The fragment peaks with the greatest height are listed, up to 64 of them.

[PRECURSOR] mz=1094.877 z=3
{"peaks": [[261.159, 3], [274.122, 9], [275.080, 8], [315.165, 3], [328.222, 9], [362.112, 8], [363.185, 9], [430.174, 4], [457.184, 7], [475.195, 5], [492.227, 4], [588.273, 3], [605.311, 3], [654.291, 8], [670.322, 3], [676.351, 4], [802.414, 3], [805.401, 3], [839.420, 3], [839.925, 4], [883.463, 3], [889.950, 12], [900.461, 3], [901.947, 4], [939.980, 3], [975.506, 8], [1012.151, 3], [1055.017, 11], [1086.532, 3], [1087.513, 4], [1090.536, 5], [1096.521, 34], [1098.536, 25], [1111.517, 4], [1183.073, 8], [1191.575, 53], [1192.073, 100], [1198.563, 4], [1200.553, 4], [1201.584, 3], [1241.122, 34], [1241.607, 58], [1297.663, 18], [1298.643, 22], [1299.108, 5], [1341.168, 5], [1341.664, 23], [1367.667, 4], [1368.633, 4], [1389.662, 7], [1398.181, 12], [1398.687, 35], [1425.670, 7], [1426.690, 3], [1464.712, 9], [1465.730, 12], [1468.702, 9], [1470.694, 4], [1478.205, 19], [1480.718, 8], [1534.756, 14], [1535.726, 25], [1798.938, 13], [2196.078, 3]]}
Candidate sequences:
- TILC(cam)NSLVWSC(cam)AVTGRPGLTYQEALESEK [confident]
Mods: carbamidomethylation on C4 and carbamidomethylation on C11
Formula: C142H228N38O47S2
Monoisotopic mass: 3281.6060 Da
Share of listed intensity explained: 64%
Cleavages seen: 19 of 28
From protein: Bromodomain adjacent to zinc finger domain protein 1A (BAZ1A, Q9NRL2)
Taxon: Homo sapiens
Observed mass: 3281.609 Da
Order taken from the database: T1-I2, C11-V13, G15-R16, G18-T20, Y21-Q22, S27-K29
Ion assignments: {"363.19": "y3+", "492.23": "y4+", "605.31": "y5+", "676.35": "y6+", "805.40": "y7+", "1096.52": "y9+", "1367.67": "y12+", "1464.71": "y13+", "839.42": "y15++", "889.95": "y16++", "1055.02": "y19++", "2196.08": "y20+", "1098.54": "y20++", "1191.58": "y21++", "1241.12": "y22++", "1297.66": "y23++", "1341.17": "y24++", "1398.18": "y25++", "1478.21": "y26++", "1534.76": "y27++", "328.22": "b3+", "802.41": "b7+", "475.20": "y4-NH3+", "1183.07": "y21-NH3++", "1389.66": "y25-NH3++", "883.46": "b8-H2O+", "274.12": "int(LC(cam))", "275.08": "int(C(cam)N)", "315.17": "int(NSL)", "362.11": "int(C(cam)NS)", "839.93": "y15++ isotope", "1192.07": "y21++ isotope", "1398.69": "y25++ isotope"}

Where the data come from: The biological material was derived from Homo sapiens. Experimental condition: strain: LoVo. The peptides result from digestion with trypsin. Frag. method: HCD.